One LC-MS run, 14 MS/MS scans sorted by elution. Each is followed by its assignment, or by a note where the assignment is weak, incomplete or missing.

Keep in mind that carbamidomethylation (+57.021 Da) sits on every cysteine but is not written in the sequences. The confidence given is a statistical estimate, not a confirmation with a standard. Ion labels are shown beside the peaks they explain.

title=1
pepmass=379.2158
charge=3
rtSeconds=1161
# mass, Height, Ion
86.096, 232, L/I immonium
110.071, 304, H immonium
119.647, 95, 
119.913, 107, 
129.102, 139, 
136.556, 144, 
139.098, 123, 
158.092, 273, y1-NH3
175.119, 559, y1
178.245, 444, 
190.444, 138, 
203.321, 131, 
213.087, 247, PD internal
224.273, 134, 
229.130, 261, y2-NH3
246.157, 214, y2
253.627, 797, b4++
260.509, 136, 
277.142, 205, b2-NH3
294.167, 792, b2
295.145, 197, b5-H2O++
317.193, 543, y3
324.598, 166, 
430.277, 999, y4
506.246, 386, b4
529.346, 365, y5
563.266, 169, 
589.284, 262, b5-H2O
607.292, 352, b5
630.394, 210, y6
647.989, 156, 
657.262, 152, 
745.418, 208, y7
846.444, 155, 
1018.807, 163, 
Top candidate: RHPDTVIAAR (almost certain, 99%)
Modified residues: none
Intensity explained: 74%

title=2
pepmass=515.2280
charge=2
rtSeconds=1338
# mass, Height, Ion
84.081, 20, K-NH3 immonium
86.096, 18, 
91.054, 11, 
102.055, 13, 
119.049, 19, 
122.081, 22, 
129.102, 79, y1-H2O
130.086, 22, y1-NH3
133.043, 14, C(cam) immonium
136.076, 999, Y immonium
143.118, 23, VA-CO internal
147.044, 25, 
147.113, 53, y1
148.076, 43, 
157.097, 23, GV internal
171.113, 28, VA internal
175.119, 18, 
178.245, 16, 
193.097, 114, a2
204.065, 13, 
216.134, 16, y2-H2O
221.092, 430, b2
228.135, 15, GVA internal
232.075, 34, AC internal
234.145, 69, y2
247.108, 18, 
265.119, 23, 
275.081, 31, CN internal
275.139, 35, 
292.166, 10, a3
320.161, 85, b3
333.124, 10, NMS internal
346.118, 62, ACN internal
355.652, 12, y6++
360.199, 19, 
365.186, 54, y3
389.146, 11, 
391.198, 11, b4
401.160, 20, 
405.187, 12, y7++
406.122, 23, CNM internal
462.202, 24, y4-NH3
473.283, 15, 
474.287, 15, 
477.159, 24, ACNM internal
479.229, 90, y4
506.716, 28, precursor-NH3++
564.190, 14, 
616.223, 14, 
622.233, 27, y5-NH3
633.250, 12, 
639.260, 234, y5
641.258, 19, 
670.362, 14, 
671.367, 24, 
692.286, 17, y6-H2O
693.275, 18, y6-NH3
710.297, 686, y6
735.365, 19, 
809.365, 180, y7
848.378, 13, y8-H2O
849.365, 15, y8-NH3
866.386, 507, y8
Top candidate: YGVACNMSK (almost certain, 99%)
Modified residues: only the fixed ones
Intensity explained: 90%

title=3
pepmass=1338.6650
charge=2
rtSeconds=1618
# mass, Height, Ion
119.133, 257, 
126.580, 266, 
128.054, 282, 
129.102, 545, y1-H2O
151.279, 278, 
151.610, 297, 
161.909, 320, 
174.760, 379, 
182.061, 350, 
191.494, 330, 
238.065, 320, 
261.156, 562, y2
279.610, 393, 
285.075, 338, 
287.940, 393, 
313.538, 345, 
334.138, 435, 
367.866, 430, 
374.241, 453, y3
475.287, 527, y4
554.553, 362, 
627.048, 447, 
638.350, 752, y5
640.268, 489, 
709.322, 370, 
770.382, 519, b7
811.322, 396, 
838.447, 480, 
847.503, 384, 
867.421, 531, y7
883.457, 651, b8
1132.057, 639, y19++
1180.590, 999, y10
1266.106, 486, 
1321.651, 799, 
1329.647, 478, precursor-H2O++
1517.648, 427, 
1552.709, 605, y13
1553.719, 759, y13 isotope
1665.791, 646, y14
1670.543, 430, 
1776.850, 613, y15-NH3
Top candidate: GIKDNQNIQIEQDGQKNDYTLNK (almost certain, 99%)
Modified residues: none
Intensity explained: 47%

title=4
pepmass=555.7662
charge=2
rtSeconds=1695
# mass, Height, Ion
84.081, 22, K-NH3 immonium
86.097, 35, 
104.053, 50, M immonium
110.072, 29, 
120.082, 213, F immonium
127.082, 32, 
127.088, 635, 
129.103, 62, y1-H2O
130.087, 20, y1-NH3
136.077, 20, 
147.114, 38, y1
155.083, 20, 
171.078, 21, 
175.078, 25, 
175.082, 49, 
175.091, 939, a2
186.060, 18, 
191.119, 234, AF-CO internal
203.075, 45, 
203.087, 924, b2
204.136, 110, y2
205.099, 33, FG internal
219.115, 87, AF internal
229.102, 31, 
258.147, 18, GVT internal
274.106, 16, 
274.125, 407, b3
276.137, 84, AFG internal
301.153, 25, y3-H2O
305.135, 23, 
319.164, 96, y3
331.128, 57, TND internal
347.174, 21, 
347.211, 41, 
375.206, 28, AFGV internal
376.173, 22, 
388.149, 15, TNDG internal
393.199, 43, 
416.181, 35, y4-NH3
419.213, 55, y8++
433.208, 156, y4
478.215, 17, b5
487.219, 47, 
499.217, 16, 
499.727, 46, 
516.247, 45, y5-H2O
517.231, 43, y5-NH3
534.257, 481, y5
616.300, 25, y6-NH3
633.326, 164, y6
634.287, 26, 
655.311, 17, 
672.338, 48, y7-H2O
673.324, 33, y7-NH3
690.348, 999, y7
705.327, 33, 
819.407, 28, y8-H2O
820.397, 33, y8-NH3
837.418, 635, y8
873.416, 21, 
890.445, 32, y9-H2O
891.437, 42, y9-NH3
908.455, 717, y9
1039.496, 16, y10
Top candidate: AMAFGVTNDGK (almost certain, 99%)
Modified residues: none
Intensity explained: 84%

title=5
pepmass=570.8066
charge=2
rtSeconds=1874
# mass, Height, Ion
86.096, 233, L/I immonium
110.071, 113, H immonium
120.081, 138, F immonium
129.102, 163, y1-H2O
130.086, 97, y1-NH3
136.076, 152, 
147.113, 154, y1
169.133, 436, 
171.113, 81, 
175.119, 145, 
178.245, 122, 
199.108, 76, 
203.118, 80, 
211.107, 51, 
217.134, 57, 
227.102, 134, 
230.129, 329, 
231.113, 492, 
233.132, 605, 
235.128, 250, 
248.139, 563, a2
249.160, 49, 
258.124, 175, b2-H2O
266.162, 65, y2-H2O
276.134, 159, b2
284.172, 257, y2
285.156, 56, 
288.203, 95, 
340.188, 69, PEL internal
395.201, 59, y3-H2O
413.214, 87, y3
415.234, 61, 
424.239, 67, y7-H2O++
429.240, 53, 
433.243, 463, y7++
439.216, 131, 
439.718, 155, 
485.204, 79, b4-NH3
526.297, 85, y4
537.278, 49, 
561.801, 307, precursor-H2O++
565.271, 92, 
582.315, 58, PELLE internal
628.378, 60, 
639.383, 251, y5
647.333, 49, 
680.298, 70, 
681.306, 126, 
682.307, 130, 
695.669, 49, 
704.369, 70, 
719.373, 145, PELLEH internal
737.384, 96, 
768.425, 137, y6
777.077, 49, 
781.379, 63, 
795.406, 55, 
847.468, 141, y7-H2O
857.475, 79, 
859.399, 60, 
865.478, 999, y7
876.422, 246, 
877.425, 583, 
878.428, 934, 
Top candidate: QFPELLEHK (almost certain, 99%)
Modified residues: none
Intensity explained: 44%

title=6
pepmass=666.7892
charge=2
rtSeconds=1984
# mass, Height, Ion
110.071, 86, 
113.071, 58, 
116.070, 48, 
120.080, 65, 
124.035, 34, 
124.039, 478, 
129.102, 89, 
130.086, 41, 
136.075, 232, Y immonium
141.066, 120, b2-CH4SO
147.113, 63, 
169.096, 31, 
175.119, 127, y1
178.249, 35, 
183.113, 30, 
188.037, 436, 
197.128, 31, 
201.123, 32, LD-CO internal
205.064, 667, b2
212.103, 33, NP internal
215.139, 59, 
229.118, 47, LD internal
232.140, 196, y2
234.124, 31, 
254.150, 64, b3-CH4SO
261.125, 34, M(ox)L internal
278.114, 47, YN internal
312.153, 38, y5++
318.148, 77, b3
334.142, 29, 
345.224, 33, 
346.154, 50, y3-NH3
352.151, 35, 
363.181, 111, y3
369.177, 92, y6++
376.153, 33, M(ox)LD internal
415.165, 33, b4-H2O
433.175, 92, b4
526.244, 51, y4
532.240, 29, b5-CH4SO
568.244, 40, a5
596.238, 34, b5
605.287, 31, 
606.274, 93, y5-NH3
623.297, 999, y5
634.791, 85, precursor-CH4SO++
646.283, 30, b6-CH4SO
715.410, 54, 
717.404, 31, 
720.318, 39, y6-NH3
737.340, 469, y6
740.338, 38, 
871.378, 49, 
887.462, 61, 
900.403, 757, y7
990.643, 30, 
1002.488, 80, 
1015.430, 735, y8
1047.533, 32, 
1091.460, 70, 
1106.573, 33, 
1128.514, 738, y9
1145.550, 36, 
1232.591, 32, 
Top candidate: GM(ox)LDYNPYMGR (almost certain, 99%)
Modified residues: oxidation on M2
Intensity explained: 73%

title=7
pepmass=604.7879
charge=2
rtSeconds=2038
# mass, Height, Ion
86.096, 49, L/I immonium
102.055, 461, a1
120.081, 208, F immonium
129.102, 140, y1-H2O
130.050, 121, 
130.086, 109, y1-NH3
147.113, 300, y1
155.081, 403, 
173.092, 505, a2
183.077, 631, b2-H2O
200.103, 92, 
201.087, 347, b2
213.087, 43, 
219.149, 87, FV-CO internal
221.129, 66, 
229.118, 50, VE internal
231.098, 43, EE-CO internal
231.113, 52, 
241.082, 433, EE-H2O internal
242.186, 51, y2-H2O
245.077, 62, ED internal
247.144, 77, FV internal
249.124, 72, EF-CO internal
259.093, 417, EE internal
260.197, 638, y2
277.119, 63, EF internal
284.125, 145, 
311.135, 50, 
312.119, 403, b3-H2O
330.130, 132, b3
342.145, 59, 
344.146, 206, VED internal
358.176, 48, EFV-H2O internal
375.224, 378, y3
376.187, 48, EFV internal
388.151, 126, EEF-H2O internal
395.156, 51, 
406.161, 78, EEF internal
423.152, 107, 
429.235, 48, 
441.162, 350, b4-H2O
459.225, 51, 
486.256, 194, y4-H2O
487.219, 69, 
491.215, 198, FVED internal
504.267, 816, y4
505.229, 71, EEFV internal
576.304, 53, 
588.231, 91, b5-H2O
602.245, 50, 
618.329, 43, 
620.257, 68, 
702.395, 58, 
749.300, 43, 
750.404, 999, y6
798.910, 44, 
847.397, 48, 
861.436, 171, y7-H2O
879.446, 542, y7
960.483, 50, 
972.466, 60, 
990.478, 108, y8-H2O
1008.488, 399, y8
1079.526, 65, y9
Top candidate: EAEEFVEDIK (almost certain, 99%)
Modified residues: none
Intensity explained: 84%

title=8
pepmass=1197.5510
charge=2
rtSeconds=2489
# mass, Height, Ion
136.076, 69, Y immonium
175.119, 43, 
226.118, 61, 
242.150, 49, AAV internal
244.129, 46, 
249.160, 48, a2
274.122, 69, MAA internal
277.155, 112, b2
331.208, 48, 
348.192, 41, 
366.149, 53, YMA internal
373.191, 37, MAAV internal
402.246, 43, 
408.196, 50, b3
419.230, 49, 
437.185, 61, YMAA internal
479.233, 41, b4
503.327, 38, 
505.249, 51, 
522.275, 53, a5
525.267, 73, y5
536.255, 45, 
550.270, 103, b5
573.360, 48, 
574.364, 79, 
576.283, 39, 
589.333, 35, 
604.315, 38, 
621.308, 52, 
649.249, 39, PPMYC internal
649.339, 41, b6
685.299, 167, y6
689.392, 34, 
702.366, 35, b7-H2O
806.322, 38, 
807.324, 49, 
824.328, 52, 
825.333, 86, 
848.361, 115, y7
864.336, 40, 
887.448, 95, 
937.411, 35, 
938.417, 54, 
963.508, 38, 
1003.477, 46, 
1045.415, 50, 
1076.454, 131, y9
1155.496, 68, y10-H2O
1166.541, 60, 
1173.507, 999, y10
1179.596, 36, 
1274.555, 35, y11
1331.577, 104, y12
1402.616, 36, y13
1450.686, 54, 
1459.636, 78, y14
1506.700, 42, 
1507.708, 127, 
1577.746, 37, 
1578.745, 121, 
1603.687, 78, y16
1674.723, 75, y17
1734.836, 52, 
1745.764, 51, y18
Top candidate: LYMAAVAAGSGAGTPPMYCGGTYK (almost certain, 99%)
Modified residues: only the fixed ones
Intensity explained: 60%

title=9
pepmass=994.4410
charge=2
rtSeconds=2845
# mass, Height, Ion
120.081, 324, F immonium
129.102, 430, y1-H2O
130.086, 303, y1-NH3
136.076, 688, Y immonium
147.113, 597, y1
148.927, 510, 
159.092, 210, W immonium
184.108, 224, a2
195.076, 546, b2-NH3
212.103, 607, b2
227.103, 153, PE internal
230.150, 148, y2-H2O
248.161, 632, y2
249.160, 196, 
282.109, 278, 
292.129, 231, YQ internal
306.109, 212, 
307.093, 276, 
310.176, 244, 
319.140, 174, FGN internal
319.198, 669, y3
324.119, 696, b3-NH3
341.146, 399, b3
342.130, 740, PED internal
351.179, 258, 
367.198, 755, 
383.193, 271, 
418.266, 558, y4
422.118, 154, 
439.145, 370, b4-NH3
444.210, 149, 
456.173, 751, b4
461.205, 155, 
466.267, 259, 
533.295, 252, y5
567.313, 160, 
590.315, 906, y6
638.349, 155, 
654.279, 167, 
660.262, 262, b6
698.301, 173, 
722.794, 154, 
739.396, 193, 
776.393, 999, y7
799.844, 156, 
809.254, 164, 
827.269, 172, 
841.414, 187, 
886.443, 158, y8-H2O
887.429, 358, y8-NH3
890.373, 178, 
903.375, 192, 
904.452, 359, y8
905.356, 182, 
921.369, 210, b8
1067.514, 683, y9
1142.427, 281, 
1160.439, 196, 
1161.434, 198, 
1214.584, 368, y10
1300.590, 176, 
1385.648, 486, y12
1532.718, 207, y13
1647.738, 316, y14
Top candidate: NPEDFGNFYQWGDVATK (almost certain, 99%)
Modified residues: none
Intensity explained: 69%

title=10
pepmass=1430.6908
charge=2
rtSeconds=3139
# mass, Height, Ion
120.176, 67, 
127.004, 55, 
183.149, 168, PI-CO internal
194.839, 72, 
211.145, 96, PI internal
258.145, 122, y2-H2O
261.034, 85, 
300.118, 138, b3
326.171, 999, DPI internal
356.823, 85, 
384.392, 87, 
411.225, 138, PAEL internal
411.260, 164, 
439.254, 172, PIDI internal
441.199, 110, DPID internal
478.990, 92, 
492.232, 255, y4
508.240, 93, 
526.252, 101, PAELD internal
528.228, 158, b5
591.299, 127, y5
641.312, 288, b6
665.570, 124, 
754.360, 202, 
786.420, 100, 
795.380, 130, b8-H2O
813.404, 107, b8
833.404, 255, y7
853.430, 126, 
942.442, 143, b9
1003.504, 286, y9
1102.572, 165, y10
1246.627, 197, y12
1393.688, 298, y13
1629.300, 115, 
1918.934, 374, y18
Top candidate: SDPIDITAEPAELDFGSVGINQVSEEK (highly likely, 90%)
Modified residues: none
Intensity explained: 77%

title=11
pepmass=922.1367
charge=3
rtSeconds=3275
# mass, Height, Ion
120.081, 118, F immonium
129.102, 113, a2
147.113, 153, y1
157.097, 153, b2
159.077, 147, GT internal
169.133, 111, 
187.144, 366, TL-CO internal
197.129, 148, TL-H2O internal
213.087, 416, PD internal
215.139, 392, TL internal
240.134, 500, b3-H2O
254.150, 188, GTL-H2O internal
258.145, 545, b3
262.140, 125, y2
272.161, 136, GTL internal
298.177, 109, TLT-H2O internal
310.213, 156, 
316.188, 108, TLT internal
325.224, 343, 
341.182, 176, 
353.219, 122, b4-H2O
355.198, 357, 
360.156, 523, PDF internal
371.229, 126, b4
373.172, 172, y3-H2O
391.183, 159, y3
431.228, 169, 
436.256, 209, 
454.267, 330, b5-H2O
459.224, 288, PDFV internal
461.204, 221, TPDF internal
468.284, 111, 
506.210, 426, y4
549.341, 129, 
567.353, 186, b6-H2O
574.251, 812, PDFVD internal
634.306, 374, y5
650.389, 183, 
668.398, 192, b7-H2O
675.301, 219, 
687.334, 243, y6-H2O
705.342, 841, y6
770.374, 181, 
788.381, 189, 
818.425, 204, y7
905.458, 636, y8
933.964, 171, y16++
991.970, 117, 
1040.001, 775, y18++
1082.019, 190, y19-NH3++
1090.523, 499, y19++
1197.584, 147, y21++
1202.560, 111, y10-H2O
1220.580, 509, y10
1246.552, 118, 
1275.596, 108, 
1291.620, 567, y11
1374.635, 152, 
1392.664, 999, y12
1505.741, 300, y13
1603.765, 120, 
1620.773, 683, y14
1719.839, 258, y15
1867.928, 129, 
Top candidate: VGTLTLTPDFVDITAEWSIAKDEDK (almost certain, 99%)
Modified residues: none
Intensity explained: 82%

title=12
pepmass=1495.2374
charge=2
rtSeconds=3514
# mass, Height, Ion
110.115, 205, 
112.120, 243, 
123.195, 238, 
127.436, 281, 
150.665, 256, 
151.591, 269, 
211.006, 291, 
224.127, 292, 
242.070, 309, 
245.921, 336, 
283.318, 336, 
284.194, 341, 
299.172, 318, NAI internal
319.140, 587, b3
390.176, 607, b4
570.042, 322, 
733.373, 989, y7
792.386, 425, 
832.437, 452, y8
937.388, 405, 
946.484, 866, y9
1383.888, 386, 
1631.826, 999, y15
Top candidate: GFNAILNGEVDDLPEQAFLNVGTIEDAK (about even, 60%)

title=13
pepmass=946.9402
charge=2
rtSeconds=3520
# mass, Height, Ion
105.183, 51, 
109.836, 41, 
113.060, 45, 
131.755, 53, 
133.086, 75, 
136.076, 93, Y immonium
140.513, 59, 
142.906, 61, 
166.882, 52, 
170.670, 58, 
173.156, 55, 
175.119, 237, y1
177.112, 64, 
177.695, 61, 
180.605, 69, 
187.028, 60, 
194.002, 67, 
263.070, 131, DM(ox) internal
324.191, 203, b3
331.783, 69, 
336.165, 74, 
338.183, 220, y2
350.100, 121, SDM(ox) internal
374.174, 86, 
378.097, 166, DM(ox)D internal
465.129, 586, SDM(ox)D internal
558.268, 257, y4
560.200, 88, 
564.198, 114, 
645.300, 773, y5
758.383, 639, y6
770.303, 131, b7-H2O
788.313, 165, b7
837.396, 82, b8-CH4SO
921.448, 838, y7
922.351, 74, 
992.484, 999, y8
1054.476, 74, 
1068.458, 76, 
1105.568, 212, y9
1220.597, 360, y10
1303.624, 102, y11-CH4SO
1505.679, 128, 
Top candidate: (pyro)-QLVSDM(ox)DLAYLSGYYR (almost certain, 99%)
Modified residues: cyclisation to pyroglutamate on the N-terminus and oxidation on M6
Intensity explained: 79%

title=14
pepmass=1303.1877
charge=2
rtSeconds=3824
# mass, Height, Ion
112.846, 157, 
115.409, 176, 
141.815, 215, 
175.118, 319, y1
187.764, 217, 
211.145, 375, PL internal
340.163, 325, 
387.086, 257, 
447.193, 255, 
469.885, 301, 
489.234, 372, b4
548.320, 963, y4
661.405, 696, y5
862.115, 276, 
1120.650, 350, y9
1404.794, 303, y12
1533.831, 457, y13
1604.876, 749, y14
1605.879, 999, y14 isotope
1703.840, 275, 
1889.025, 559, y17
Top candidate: YDPLVENGIAENAVFNVVLPYIR (highly likely, 90%)
Modified residues: none
Intensity explained: 71%

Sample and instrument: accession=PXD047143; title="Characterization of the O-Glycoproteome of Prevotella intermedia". The sample was sourced from Prevotella intermedia ATCC 25611 = DSM 20706. Experimental condition: strain: ATCC 25611. The peptides result from digestion with trypsin. What were the spectra measured on? Orbitrap Fusion Lumos.